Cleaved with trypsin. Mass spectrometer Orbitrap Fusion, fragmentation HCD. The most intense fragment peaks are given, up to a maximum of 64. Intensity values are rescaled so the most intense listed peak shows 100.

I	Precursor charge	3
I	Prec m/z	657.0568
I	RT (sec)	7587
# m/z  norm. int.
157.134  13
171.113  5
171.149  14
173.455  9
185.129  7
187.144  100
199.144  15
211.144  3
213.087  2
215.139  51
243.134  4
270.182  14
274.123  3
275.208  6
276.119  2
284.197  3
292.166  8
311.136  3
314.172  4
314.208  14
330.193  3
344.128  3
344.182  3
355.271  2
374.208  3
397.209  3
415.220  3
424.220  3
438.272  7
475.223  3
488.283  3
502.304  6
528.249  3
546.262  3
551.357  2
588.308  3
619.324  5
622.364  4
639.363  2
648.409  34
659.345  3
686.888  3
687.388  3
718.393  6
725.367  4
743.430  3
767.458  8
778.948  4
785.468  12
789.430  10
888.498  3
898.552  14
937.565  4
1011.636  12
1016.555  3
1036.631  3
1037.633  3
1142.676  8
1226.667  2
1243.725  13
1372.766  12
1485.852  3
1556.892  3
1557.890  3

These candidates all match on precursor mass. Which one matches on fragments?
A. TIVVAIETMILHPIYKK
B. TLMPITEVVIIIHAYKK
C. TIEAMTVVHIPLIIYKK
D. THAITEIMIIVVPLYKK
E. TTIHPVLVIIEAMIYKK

A, that is, TIVVAIETMILHPIYKK.

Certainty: confident, 99%
Annotated peaks:
  275.208 y2
  438.272 y3
  551.357 y4
  648.409 y5
  785.468 y6
  898.552 y7
  1011.636 y8
  1142.676 y9
  1243.725 y10
  622.364 y10++
  1372.766 y11
  686.888 y11++
  1485.852 y12
  743.430 y12++
  1556.892 y13
  778.948 y13++
  215.139 b2
  314.208 b3
  187.144 a2
  157.134 internal AI-CO
  171.113 internal VA
  171.149 internal VV-CO
  185.129 internal AI
  199.144 internal VV
  211.144 internal PI
  243.134 internal IE
  270.182 internal VVA
  284.197 internal VAI
  292.166 internal YK
  314.172 internal AIE
  344.182 internal IET
  374.208 internal PIY
  415.220 internal AIET
  475.223 internal IETM
  502.304 internal PIYK
  687.388 y11++ isotope
  1557.890 y13 isotope
Likely co-fragmented peptide: EQAIIAEEAGAVAVMALER (3+, m/z 657.68): y4 488.283, y5 619.324, y6 718.393, y7 789.430, y8 888.498, y10 1016.555